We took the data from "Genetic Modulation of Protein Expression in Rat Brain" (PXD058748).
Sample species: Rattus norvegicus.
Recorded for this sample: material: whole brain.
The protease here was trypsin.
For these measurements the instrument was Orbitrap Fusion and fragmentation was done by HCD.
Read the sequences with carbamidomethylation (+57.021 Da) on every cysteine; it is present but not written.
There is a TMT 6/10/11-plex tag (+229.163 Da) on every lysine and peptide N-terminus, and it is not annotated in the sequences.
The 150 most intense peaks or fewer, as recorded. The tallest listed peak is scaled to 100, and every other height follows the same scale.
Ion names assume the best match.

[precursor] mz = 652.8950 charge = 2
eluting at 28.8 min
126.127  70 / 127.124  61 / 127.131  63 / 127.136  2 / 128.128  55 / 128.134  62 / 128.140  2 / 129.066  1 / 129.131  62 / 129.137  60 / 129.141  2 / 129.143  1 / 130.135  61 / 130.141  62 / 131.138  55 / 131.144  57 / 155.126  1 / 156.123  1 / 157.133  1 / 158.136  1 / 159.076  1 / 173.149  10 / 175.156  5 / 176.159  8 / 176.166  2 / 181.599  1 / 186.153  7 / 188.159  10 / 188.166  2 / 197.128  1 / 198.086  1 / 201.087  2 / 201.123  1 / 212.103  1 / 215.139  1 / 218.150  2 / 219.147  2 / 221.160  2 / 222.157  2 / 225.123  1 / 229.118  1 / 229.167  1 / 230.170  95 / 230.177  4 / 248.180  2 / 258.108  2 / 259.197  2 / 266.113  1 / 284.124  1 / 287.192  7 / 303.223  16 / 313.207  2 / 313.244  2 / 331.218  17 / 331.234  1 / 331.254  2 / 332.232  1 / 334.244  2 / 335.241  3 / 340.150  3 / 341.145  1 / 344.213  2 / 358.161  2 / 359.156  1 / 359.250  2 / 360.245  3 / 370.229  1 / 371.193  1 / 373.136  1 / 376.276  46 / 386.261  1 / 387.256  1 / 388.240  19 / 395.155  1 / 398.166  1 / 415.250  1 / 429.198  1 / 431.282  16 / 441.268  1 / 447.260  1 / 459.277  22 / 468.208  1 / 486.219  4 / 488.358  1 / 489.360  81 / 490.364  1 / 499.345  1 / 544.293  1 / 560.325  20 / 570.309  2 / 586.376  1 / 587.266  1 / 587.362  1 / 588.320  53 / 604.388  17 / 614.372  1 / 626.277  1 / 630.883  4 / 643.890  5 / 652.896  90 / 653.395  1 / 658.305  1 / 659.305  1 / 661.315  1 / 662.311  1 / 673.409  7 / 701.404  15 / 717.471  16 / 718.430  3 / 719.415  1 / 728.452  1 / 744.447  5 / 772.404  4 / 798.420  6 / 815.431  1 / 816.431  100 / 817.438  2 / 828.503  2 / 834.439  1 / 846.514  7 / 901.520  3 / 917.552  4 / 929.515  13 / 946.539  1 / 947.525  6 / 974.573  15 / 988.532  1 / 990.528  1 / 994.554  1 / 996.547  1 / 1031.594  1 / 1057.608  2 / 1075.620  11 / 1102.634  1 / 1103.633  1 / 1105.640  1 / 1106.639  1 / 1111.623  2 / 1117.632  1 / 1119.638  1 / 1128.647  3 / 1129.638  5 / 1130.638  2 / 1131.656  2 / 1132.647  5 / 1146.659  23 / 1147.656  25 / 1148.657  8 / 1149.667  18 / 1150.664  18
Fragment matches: y1 (376.28); y2 (489.36); y3 (604.39); y4 (717.47); y5 (846.51); y6 (917.55); y7 (974.57); b1 (331.22); b2 (388.24); b3 (459.28); b4 (588.32); b5 (701.40); b6 (816.43); b7 (929.52); y1-NH3 (359.25); y3-H2O (586.38); y3-NH3 (587.36); y5-H2O (828.50); y5-NH3++ (415.25); b2-H2O (370.23); b3-H2O (441.27); b4-H2O (570.31); b6-H2O (798.42); a1 (303.22); a2 (360.25); a3 (431.28); a4 (560.33); a5 (673.41); a7 (901.52); prec-H2O++ (643.89); prec++ (652.90); int GA (129.07); int AE (201.09); int LD-CO (201.12); int LD (229.12); int GAE (258.11); int ELD-H2O (340.15); int ELD (358.16); int GAEL (371.19); int AELD (429.20); whole tag (230.17); reporter (126.13); reporter (127.12); reporter (127.13); reporter (127.14); reporter (128.13); reporter (128.13); reporter (128.14); reporter (129.13); reporter (129.14); reporter (129.14); reporter (129.14); reporter (130.14); reporter (130.14); reporter (131.14); reporter (131.14); y2 isotope (490.36); prec++ isotope (653.40); b6 isotope (817.44)
Candidate peptides:
1. TGAELDIK - very strong
Mods: only the fixed ones
Mass error: +0.1 ppm
Matched intensity: 83%
Protein match: Microtubule-associated protein 1B (Map1b, P15205)
Protein positions: 1229-1236
Residues whose order the peaks leave open: none